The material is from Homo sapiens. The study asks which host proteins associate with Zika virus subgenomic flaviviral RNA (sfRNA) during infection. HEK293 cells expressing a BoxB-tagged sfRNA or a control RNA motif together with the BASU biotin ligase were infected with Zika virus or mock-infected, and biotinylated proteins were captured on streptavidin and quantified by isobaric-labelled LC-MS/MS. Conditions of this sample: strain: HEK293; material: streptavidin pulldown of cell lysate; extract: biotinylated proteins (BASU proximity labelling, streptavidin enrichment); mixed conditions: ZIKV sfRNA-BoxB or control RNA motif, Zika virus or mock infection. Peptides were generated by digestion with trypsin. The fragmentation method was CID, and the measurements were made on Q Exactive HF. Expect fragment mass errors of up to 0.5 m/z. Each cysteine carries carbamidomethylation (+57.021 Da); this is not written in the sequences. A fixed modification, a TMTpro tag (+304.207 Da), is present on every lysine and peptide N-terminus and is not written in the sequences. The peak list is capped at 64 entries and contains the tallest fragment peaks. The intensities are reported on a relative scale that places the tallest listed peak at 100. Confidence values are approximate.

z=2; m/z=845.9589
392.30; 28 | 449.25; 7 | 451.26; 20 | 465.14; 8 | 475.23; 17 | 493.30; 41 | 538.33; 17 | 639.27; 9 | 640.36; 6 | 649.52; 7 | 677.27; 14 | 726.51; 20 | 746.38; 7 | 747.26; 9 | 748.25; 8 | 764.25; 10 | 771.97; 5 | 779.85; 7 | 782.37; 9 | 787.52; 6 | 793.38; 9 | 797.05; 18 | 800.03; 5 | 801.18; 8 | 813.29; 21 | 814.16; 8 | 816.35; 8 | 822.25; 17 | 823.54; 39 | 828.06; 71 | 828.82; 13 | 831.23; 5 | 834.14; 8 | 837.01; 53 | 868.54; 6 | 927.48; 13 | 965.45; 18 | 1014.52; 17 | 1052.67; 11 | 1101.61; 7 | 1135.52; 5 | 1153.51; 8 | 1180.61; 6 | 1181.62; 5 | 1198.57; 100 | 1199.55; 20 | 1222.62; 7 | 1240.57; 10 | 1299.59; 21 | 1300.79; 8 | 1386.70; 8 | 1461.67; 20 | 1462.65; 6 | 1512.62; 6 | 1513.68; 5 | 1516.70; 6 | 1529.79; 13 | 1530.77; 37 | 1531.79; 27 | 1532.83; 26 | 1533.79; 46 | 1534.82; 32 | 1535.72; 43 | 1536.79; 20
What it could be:
- STPSSSNSTSK (confidence 99%)
PTMs: only the fixed ones
Monoisotopic mass: 1689.9030 Da
Matched intensity: 44%
Cleavages seen: 9 of 10
Protein's organism: Homo sapiens
Precursor neutral mass: 1689.903 Da
Specificity: one end was not made by the enzyme
Residues whose order the peaks leave open: S6-N7
Fragment matches: [(451.26, "y1"), (538.33, "y2"), (639.27, "y3"), (726.51, "y4"), (927.48, "y6"), (1014.52, "y7"), (1101.61, "y8"), (1198.57, "y9"), (1299.59, "y10"), (392.30, "b1"), (493.30, "b2"), (677.27, "b4"), (764.25, "b5"), (965.45, "b7"), (1153.51, "b9"), (1240.57, "b10"), (1180.61, "y9-H2O"), (475.23, "b2-H2O"), (746.38, "b5-H2O"), (1135.52, "b9-H2O"), (1222.62, "b10-H2O"), (465.14, "a2"), (837.01, "p-H2O(2+)"), (1199.55, "y9+i"), (1300.79, "y10+i")]